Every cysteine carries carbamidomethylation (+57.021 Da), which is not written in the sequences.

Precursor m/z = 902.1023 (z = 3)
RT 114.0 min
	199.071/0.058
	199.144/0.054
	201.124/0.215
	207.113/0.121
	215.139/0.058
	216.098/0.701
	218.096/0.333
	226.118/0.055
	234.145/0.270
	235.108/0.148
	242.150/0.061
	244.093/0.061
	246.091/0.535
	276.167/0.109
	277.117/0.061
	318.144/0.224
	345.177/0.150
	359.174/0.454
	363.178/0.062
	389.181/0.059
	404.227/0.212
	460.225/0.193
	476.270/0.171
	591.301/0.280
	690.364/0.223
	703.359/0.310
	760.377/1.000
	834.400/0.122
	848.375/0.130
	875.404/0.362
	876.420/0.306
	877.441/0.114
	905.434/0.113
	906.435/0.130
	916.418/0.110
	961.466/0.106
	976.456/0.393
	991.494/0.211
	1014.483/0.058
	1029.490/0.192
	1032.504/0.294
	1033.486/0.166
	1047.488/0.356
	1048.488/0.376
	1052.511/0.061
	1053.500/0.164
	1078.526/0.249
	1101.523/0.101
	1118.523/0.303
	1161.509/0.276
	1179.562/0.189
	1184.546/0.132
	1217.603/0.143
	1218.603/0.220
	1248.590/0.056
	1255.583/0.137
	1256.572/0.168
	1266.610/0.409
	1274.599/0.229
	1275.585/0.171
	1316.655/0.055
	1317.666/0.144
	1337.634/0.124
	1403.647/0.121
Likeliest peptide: SQFEQDILAYATASTSDSVVDLESK - 99%
Molecular formula: C116H182N28O46
Calculated mass: 2703.2763 Da
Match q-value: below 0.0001
Neutral mass: 2703.285 Da
Order not shown by the fragments: S1-Q2, F3-I7, Y10-A11, A13-S14, D17-V19, L22-E23, S24-K25
Identified fragments: 199.07 [b2-17], 216.10 [b2], 234.15 [y2], 345.18 [y3-18], 476.27 [y4], 591.30 [y5], 690.36 [y6], 848.38 [b7], 961.47 [b8], 991.49 [y9], 1014.48 [b9-18], 1032.50 [b9], 1078.53 [y10], 1179.56 [y11], 1248.59 [b11-18], 1266.61 [b11], 1337.63 [y13]

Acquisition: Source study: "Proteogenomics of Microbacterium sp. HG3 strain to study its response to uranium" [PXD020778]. The sample was obtained from Microbacterium sp. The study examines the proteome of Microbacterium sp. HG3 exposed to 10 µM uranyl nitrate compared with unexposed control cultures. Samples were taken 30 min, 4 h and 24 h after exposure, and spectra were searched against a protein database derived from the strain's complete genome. Sample conditions: strain: HG3. Proteins were subjected to digestion with trypsin. Acquired on Q Exactive HF.